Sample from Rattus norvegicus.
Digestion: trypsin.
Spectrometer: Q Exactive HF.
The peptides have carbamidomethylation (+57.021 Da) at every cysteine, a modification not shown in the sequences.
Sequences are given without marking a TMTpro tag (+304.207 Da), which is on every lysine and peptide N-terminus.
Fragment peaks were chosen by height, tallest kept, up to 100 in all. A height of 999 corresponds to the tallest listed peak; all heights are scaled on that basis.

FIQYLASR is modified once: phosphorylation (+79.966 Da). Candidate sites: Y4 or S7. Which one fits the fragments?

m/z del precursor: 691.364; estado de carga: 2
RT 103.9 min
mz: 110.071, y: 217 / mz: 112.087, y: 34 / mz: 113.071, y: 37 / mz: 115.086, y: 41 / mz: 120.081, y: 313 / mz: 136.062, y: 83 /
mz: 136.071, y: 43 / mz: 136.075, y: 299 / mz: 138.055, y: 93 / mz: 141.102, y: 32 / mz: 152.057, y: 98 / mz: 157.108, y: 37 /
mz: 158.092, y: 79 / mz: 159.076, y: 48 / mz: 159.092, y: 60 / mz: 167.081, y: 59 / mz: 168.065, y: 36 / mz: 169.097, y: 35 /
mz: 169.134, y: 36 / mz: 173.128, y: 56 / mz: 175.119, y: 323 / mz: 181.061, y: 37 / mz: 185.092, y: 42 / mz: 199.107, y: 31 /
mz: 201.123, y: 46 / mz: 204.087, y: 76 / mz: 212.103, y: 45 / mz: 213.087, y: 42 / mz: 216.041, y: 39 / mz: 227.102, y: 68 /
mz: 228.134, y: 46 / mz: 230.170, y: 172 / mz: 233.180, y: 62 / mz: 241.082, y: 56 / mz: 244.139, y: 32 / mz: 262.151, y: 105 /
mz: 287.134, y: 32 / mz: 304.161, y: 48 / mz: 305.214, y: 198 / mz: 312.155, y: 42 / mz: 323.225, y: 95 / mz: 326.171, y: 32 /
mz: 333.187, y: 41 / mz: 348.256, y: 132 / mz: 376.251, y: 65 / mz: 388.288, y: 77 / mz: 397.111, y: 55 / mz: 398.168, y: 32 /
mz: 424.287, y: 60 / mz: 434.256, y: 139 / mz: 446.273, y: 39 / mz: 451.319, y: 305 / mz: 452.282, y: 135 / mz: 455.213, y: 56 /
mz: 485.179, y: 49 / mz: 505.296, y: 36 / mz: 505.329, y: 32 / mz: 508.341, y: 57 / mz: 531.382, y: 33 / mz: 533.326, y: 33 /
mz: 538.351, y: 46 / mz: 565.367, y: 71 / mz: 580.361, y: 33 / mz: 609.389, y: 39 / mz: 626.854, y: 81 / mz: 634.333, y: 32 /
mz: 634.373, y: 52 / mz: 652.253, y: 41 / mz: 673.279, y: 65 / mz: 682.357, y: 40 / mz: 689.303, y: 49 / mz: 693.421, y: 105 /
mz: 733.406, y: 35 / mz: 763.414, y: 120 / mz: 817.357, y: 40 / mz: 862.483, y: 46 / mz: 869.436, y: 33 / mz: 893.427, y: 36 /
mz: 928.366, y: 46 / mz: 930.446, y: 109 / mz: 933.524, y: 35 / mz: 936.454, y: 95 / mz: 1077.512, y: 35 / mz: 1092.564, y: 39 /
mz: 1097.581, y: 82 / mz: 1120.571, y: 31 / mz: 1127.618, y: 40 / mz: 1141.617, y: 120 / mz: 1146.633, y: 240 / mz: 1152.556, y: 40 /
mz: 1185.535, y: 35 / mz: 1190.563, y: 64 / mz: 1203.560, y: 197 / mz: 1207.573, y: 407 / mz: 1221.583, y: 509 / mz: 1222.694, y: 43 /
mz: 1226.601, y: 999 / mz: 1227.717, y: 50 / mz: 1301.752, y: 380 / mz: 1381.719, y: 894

The modification is located at Y4, i.e. FIQY[+79.9663]LASR. Fits Y4, not S7: y2 at 262.151, y3 at 333.187 and b4 at 936.454.

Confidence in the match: 99%
Peaks accounted for: 112.09 is imm(R-17), 120.08 is imm(F), 136.08 is imm(Y), 157.11 is y1-18, 158.09 is y1-17, 175.12 is y1, 216.04 is imm(Y(ph)), 244.14 is y2-18, 262.15 is y2, 305.21 is intact tag, 333.19 is y3, 424.29 is a1, 446.27 is y4, 452.28 is b1, 565.37 is b2, 682.36 is p-18(2+), 689.30 is y5, 693.42 is b3, 817.36 is y6, 930.45 is y7, 936.45 is b4, 1120.57 is b6, 1190.56 is b7-17, 1381.72 is p